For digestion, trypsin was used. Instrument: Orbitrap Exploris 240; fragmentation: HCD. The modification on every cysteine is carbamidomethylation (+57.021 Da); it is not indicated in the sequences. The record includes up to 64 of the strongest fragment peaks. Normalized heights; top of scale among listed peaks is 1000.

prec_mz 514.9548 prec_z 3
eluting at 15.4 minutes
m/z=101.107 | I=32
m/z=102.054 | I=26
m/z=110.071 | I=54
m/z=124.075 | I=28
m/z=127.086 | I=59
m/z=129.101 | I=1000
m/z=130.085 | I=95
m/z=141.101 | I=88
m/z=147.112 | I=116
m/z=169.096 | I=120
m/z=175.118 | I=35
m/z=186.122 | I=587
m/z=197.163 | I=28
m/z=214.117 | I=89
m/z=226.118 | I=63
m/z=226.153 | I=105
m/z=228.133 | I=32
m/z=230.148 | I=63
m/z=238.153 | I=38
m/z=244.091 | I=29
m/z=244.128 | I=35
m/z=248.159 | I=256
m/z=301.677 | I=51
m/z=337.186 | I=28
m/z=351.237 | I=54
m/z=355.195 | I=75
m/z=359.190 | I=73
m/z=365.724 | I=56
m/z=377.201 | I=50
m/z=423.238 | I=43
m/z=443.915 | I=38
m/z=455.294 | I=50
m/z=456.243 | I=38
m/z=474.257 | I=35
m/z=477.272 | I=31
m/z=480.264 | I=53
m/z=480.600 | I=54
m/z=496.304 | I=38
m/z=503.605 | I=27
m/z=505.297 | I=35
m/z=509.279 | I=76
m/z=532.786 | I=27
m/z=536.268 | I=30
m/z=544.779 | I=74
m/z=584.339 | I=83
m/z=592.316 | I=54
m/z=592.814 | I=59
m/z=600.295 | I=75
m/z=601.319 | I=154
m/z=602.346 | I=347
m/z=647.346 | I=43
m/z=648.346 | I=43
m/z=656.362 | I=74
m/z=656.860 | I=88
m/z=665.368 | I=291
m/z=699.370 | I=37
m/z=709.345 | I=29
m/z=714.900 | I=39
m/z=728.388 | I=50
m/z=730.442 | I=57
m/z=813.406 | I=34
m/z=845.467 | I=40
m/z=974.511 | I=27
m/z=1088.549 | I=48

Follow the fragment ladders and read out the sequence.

The 3+ precursor at m/z 514.9548 corresponds to a neutral mass of 1541.843 Da.

y ladder (C-terminus first), start = water + proton (19.018):
y1 147.112: +128.094 = K
y2 248.159: +101.047 = T
y3 377.201: +129.042 = E
y4 505.297: +128.096 = K
y5 602.346: +97.049 = P
y6 730.442: +128.096 = K
y7 845.467: +115.025 = D
y8 974.511: +129.044 = E
y9 1088.549: +114.038 = N
End of the y ladder to MH+: 454.30 = a gap of unknown composition

b ions in order from the N-terminus, measured from a proton (1.007):
b2 214.117: +213.110 = possibly G + R, or N + V (order not shown)
b4 455.294: +241.177 = possibly K + L/I (order not shown)
b 813.406: +358.112 = a gap of unknown composition

These singly charged ions give only part of the sequence: {213.110}{241.177}NEDKPKETK.

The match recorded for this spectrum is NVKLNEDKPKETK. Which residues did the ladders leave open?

213.110 Da is NV, whose residues add up to 213.111.
241.177 Da is KL, whose residues add up to 241.179.
Whole peptide: calculated 1541.841 Da, measured 1541.843.

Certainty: high
Matched peaks: y1-H2O+ = 129.101; a2+ = 186.122; y5+ = 602.346; y11++ = 665.368; y2+ = 248.159; y10++ = 601.319; y1+ = 147.112; int KP = 226.153; y1-NH3+ = 130.085; b2+ = 214.117; y11-NH3++ = 656.860; y5-H2O+ = 584.339; parent-NH3+++ = 509.279; int PKE = 355.195; y9++ = 544.779; y11-H2O++ = 656.362; y3-H2O+ = 359.190; y2-H2O+ = 230.148; y10-H2O++ isotope = 592.814; y6+ = 730.442; y6++ = 365.724; y10-H2O++ = 592.316; y5++ = 301.677; y3+ = 377.201; b4+ = 455.294; y9+ = 1088.549; b11++ = 648.346; y7++ = 423.238; y7+ = 845.467; y12++ = 714.900; int PKET = 456.243; y11+++ = 443.915; y4+ = 505.297; int DK = 244.128; b7+ = 813.406; int LN = 228.133; imm K = 101.107; y9-NH3++ = 536.268; int NE = 244.091; int PKE-H2O = 337.186; y8+ = 974.511; imm E = 102.054